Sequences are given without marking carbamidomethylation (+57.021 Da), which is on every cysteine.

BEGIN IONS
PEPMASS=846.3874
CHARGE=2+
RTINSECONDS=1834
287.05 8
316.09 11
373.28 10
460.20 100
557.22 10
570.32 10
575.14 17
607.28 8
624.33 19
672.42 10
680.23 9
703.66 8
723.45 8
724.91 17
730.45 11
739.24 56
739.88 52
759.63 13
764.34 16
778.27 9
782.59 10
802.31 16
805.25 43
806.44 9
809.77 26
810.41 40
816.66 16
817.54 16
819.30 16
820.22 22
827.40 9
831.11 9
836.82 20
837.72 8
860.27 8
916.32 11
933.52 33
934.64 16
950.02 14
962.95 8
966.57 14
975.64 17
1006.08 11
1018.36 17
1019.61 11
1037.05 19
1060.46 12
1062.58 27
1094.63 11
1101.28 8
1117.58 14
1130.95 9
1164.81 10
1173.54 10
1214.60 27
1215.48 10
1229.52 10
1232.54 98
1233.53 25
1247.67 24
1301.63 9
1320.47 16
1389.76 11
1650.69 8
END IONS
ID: VDTEGQEKTEDSPEK
Match confidence: 99%
Molecular formula: C68H110N18O32
Theoretical neutral mass: 1690.7534 Da
Intensity explained: 48%
Measured neutral mass: 1690.760 Da
Stretches of unproven order: V1-D2, G5-Q6, T9-E10, P13-K15
Fragment annotation:
ion	m/z
y3	373.28
y4	460.20
y5	575.14
y7	805.25
y8	933.52
y9	1062.58
y11	1247.67
y11(2+)	624.33
y13(2+)	739.24
b3	316.09
b10	1117.58
b11	1232.54
y5-H2O	557.22
y10-NH3	1173.54
y11-H2O	1229.52
b11-H2O	1214.60
b12-H2O	1301.63
y7 M+1	806.44
y8 M+1	934.64
b11 M+1	1233.53

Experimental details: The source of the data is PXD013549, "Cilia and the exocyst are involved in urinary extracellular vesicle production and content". The analysed material came from Canis lupus familiaris. EVs from conditioned medium isolated by differential ultracentrifugation (143,000 x g); reduced, alkylated, trypsin-digested with deoxycholate, Strata-X cleanup; nano-LC C18 5–50% acetonitrile gradient on Orbitrap Elite. Experimental condition: strain: MDCK; material: extracellular vesicles from conditioned medium; medium: MEM with 5% exosome-depleted FBS; extract: ultracentrifugation pellet, tryptic digest. Protease: trypsin. Mass spectrometer used: LTQ Orbitrap Elite. Expect fragment mass errors of up to 0.5 m/z.